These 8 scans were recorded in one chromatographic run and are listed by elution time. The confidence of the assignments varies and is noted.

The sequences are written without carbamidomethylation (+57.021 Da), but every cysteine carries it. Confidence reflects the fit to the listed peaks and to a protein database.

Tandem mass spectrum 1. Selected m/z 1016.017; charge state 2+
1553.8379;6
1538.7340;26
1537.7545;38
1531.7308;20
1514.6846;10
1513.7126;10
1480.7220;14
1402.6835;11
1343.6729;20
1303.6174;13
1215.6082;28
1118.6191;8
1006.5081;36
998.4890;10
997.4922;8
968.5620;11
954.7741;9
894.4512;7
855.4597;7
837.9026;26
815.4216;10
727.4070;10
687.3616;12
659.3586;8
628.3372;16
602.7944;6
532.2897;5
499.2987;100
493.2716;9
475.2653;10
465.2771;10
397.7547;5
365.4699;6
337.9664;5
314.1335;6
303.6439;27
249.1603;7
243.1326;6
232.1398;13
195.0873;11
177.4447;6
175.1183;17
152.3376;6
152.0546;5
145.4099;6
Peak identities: 175.1183 = y1, 195.0873 = int. HG, 232.1398 = y2, 243.1326 = b2, 465.2771 = a4, 475.2653 = b4-H2O, 493.2716 = b4, 499.2987 = y5, 532.2897 = b5-H2O, 628.3372 = y6, 659.3586 = a6, 687.3616 = b6, 727.4070 = y7, 815.4216 = b7, 837.9026 = y15++, 855.4597 = y8, 894.4512 = y16++, 968.5620 = y9, 1006.5081 = p-H2O++, 1215.6082 = y11, 1303.6174 = b11, 1343.6729 = y12, 1402.6835 = b12, 1480.7220 = y13, 1513.7126 = b13-H2O, 1514.6846 = b13-NH3, 1531.7308 = b13, 1537.7545 = y14
Rank 1: ELLHGHQSCLQVEPGLGR at M+1 - 0.99
PTMs: only the fixed ones
Elemental formula: C86H140N28O27S
Calculated mass: 2029.0163 Da
Matched intensity: 76%
Protein match: Kinesin-like protein KIF7 (KIF7, Q2M1P5)

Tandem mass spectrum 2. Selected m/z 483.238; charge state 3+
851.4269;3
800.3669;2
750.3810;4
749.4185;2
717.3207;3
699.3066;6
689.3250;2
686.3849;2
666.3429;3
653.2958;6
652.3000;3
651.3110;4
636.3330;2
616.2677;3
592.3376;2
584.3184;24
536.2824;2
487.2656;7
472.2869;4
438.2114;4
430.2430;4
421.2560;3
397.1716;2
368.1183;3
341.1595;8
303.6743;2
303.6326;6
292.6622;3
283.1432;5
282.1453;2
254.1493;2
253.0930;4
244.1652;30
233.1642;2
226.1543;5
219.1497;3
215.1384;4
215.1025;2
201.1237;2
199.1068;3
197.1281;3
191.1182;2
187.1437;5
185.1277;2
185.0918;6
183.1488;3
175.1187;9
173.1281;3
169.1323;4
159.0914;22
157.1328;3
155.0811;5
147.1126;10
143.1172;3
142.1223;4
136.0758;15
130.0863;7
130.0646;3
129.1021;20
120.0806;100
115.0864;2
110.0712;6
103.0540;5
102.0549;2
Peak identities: 102.0549 = Imm-E, 120.0806 = Imm-F, 129.1021 = y1-H2O, 130.0863 = y1-NH3, 147.1126 = y1, 155.0811 = int. PG, 159.0914 = Imm-W, 226.1543 = y2-H2O, 244.1652 = y2, 292.6622 = y5++, 341.1595 = int. PGW, 430.2430 = y3, 438.2114 = int. PGWP, 487.2656 = y4, 584.3184 = y5, 616.2677 = b5, 689.3250 = a6, 699.3066 = b6-H2O, 717.3207 = b6
Rank 1: KWEN(deam)GTFPGWPK - 0.90
PTMs: deamidation on N4
Elemental formula: C70H94N16O18
Calculated mass: 1446.6932 Da
Matched intensity: 62%
Protein match: Splicing factor 3A subunit 3 (SF3A3, Q12874)

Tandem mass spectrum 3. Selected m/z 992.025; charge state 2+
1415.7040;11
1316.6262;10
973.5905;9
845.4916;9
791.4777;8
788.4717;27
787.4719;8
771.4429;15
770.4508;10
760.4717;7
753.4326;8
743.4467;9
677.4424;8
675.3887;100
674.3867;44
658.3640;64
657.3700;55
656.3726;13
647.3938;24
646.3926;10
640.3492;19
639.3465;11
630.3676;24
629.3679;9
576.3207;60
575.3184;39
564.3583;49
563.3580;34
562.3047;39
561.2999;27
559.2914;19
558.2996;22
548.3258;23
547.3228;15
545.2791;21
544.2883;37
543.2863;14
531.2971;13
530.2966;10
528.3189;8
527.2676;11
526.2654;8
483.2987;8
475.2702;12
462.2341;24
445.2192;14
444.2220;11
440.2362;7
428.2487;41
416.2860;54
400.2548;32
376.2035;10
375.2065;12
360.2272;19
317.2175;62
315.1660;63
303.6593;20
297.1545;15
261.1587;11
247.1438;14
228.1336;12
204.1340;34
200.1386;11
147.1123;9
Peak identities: 440.2362 = y4, 1316.6262 = y12, 1415.7040 = y13
Rank 1: LAVAGGVVNSALYNVDAGHR - 0.60

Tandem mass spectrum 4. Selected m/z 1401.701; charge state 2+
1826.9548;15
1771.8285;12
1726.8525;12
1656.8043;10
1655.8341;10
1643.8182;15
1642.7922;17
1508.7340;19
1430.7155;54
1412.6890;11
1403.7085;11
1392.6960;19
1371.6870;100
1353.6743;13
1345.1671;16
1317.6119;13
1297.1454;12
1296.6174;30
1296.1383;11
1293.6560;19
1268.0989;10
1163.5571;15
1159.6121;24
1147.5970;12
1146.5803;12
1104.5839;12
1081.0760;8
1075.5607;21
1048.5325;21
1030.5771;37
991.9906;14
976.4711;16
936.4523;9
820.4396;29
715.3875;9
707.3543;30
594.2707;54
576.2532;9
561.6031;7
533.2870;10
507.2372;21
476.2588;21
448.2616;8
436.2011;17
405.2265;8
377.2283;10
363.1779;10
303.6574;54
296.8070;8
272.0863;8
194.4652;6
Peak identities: 363.1779 = int. PGHA, 377.2283 = a4, 405.2265 = b4, 436.2011 = y4, 448.2616 = a5, 476.2588 = b5, 507.2372 = y5, 533.2870 = b6, 576.2532 = y6-H2O, 594.2707 = y6, 707.3543 = y7, 715.3875 = b8-H2O, 820.4396 = y8, 976.4711 = b10, 1030.5771 = y10, 1075.5607 = b11, 1104.5839 = b21++, 1146.5803 = b12, 1159.6121 = y11, 1293.6560 = b13, 1296.1383 = y25++, 1353.6743 = y13-H2O, 1371.6870 = y13, 1392.6960 = p-NH3++, 1412.6890 = b14-H2O, 1430.7155 = b14, 1508.7340 = y14, 1642.7922 = b16, 1655.8341 = y15, 1726.8525 = y16, 1771.8285 = b17
Rank 1: LPGHAGSINEVAFHPDEPIIISASSDK at M+1 - 0.99
PTMs: none
Elemental formula: C124H193N33O41
Calculated mass: 2800.4032 Da
Matched intensity: 69%
Protein match: U5 small nuclear ribonucleoprotein 40 kDa protein (SNRNP40, Q96DI7)

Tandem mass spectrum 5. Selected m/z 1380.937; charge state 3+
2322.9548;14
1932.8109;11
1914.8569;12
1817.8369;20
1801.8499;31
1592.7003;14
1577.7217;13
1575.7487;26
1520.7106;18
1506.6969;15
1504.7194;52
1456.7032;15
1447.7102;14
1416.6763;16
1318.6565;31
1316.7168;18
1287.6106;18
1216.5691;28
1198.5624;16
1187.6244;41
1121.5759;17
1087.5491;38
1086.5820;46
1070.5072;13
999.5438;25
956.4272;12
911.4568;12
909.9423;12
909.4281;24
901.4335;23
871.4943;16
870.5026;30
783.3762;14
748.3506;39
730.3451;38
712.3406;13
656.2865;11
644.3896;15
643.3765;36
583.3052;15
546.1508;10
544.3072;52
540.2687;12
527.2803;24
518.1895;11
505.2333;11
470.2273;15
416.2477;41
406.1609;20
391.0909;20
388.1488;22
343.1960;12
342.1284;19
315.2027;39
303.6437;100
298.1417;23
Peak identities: 298.1417 = int. PEA, 315.2027 = y3, 342.1284 = int. DPE, 343.1960 = int. VKD, 388.1488 = b3-H2O, 391.0909 = int. CDD, 406.1609 = b3, 416.2477 = y4, 470.2273 = int. KDPE, 505.2333 = b4, 527.2803 = y5-NH3, 540.2687 = int. PELEA, 544.3072 = y5, 643.3765 = y6, 730.3451 = b6-H2O, 748.3506 = b6, 870.5026 = y8, 901.4335 = y17++, 956.4272 = b8-H2O, 999.5438 = y9, 1070.5072 = b9-NH3, 1086.5820 = y10, 1187.6244 = y11, 1198.5624 = b10-H2O, 1216.5691 = b10, 1287.6106 = b11, 1318.6565 = y12, 1447.7102 = y13, 1504.7194 = y14, 1575.7487 = y15, 1801.8499 = y17
Rank 1: EFEVKDPELEAQGDDM(ox)VCDDPEAGEMTSENLVQTAPK at M+1 - 0.95
PTMs: oxidation on M16
Elemental formula: C171H267N43O70S3
Calculated mass: 4138.7817 Da
Matched intensity: 63%
Protein match: ATP-dependent RNA helicase DDX24 (DDX24, Q9GZR7)

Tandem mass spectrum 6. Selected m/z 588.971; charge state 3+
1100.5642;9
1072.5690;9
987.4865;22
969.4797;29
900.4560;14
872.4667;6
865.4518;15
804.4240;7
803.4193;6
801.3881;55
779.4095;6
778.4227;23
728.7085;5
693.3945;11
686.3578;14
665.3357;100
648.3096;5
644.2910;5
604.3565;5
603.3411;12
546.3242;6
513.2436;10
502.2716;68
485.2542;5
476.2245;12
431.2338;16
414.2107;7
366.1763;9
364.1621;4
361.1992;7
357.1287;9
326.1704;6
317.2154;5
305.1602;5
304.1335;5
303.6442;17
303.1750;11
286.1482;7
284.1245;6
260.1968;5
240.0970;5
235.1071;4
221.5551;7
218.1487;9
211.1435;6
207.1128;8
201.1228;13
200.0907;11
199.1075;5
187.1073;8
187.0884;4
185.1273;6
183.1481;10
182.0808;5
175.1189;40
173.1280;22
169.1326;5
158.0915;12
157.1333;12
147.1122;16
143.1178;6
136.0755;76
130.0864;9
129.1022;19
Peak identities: 136.0755 = Imm-Y, 158.0915 = y1-NH3, 173.1280 = int. SL-CO, 175.1189 = y1, 183.1481 = int. PL-CO, 187.1073 = int. VS, 201.1228 = int. SL, 207.1128 = int. YA-CO, 211.1435 = int. PL, 235.1071 = int. YA, 286.1482 = y2-NH3, 303.1750 = y2, 326.1704 = int. PLD, 361.1992 = int. GFR, 414.2107 = y3-NH3, 431.2338 = y3, 476.2245 = b4, 502.2716 = y4, 648.3096 = y5-NH3, 665.3357 = y5, 686.3578 = b6, 778.4227 = y6, 801.3881 = b7, 865.4518 = y7, 872.4667 = a8, 900.4560 = b8, 969.4797 = b9-H2O, 987.4865 = b9, 1100.5642 = b10
Rank 1: N(deam)GFRPLDVSLYAQQR - 0.98
PTMs: deamidation on N1
Elemental formula: C78H121N23O24
Calculated mass: 1763.8955 Da
Matched intensity: 70%
Protein match: La-related protein 4B (LARP4B, Q92615)

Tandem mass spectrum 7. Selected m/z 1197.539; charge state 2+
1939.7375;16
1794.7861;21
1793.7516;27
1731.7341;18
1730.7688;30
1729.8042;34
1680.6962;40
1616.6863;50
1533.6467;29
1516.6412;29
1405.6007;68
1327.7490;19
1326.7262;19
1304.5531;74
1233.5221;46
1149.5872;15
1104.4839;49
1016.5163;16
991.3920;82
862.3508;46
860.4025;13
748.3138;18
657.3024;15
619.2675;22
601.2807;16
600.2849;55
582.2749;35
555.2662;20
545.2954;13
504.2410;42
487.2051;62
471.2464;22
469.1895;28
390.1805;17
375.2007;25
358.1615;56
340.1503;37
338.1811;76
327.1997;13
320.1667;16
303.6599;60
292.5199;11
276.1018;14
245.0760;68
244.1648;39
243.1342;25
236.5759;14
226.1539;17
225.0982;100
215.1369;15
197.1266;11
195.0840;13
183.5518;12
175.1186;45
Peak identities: 175.1186 = y1, 215.1369 = a2, 243.1342 = b2, 245.0760 = int. DE, 276.1018 = int. M(ox)Q, 340.1503 = b3-H2O, 358.1615 = b3, 375.2007 = y3, 469.1895 = b4-H2O, 471.2464 = int. LDEI, 487.2051 = b4, 504.2410 = y4, 582.2749 = b5-H2O, 600.2849 = b5, 619.2675 = y5, 748.3138 = y6, 860.4025 = b7, 862.3508 = y7, 991.3920 = y8, 1104.4839 = y9, 1233.5221 = y10, 1304.5531 = y11, 1405.6007 = y12, 1516.6412 = y13-NH3, 1533.6467 = y13, 1680.6962 = y14, 1793.7516 = y15
Rank 1: ELDEIIM(ox)QTAEIENEDEAER at M+1 - 0.99
PTMs: oxidation on M7
Elemental formula: C97H157N25O43S
Calculated mass: 2392.0588 Da
Matched intensity: 60%
Protein match: Progesterone-induced-blocking factor 1 (PIBF1, Q8WXW3)

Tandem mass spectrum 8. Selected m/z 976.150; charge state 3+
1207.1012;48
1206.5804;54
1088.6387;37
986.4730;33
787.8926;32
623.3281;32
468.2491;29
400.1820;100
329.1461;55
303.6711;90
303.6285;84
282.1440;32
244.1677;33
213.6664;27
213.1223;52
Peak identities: 329.1461 = b3, 400.1820 = b4, 986.4730 = y17++, 1206.5804 = y21++
Rank 1: DVNALPETLSDALRQWFELVTASDHP at M+2 - 0.60

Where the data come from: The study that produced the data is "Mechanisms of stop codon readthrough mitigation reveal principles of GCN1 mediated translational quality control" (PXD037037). The study covers Caenorhabditis elegans and Homo sapiens. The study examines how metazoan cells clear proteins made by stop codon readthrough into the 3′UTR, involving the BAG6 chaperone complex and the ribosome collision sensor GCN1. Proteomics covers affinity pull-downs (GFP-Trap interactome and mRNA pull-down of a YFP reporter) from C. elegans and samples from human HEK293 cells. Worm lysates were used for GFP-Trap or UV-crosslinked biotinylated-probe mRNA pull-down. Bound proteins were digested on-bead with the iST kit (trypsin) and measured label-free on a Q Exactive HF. The peptides result from digestion with trypsin. Instrument = Q Exactive HF; fragmentation = HCD.